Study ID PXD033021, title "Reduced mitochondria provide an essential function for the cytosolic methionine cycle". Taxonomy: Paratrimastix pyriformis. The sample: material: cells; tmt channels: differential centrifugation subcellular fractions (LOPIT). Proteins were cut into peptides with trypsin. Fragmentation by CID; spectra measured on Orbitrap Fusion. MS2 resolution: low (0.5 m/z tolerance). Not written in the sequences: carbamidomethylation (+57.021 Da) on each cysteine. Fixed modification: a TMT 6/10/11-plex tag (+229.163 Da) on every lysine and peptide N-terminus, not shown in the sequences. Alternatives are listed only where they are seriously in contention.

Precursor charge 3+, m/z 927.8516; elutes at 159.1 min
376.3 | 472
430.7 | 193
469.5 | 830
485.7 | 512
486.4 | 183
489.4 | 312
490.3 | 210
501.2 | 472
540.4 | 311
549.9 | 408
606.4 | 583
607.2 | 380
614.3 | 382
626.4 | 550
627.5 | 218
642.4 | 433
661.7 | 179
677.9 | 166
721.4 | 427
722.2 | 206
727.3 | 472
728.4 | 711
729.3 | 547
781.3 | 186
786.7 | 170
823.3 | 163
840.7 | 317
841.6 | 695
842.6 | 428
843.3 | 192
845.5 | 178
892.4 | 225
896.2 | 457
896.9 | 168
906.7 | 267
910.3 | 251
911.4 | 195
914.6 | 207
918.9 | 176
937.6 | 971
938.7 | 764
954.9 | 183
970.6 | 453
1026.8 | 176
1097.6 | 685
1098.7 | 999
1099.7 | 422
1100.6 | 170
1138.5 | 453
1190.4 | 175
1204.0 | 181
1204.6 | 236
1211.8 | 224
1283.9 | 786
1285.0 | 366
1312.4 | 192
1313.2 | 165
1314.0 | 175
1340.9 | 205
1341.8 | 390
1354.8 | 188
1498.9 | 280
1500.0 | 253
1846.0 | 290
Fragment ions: 376.3 (y1 +K); 489.4 (y2 +L); 626.4 (y3 +H); 727.3 (y4 +T); 840.7 (y5 +L); 937.6 (y6 +P); 469.5 (y6(2+)); 1097.6 (y7 +C); 1283.9 (y8 +W); 642.4 (y8(2+)); 1354.8 (y9 +A); 677.9 (y9(2+)); 721.4 (y10(2+) +S); 906.7 (y13(2+) +QIE); 501.2 (b3 +SLA); 614.3 (b4 +I); 728.4 (b5 +N); 841.6 (b6 +L); 970.6 (b7 +E); 1098.7 (b8 +Q); 1211.8 (b9 +I); 1340.9 (b10 +E); 1498.9 (b12 +SA); 843.3 (b13(2+) +W); 1204.0 (b19(2+)); 627.5 (y3 isotope); 1099.7 (b8 isotope); 1285.0 (y8 isotope); 1500.0 (b12 isotope)
Proposed peptide: SLAINLEQIESAWCPLTHLK (99%)
PTMs: only the fixed ones
Monoisotopic mass: 2780.5301 Da
Intensity explained: 57%
Bonds covered: 17 of 19
Source protein: Uncharacterized protein (PAPYR_7464, A0ABQ8UD36)
Location: 196-215
Organism: Paratrimastix pyriformis
Precursor neutral mass: 2780.533 Da
Cleavage: one end was not made by the enzyme
Order taken from the database: S1-A3